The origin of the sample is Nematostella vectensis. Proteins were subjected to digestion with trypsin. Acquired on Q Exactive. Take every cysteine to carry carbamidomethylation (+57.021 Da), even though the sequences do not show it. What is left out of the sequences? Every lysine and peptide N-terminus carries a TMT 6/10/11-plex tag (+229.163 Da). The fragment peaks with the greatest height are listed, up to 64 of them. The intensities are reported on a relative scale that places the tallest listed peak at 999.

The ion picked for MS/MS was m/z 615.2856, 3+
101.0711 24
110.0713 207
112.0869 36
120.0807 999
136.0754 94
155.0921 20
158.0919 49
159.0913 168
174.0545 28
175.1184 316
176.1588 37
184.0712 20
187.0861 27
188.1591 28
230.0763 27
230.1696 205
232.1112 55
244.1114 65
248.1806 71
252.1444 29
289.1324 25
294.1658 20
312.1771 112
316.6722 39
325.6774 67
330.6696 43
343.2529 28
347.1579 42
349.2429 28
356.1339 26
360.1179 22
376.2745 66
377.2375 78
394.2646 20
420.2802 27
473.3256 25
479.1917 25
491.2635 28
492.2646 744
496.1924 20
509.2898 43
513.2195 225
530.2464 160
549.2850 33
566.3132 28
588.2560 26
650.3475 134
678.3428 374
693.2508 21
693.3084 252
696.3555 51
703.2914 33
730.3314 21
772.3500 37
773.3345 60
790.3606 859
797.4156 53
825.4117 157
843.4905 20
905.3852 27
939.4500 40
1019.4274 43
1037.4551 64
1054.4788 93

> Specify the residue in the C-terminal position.
Arginine, i.e. R.

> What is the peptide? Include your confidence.
  FDWFNDPYW[Dioxidation]HR [0.90]

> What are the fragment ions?
175.1184 (y1), 312.1771 (y2), 530.2464 (y3), 693.3084 (y4), 347.1579 (y4++), 790.3606 (y5), 905.3852 (y6), 1019.4274 (y7), 377.2375 (b1), 492.2646 (b2), 678.3428 (b3), 825.4117 (b4), 939.4500 (b5), 1054.4788 (b6), 158.0919 (y1-NH3), 294.1658 (y2-H2O), 513.2195 (y3-NH3), 773.3345 (y5-NH3), 1037.4551 (b6-NH3), 349.2429 (a1), 650.3475 (a3), 797.4156 (a4), 230.0763 (internal ND), 356.1339 (internal W[Dioxidation]H), 479.1917 (internal PYW[Dioxidation]), 110.0713 (imm. H), 112.0869 (imm. R-NH3), 120.0807 (imm. F), 136.0754 (imm. Y), 159.0913 (imm. W), 230.1696 (intact tag)

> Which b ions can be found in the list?
b1, b2, b3, b4, b5 and b6.

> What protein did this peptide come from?
Uncharacterized protein (NEMVEDRAFT_v1g106609, A7S6K7), residues 156 to 166.

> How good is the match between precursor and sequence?
The error is +1.8 ppm relative to the theoretical m/z of 615.2845.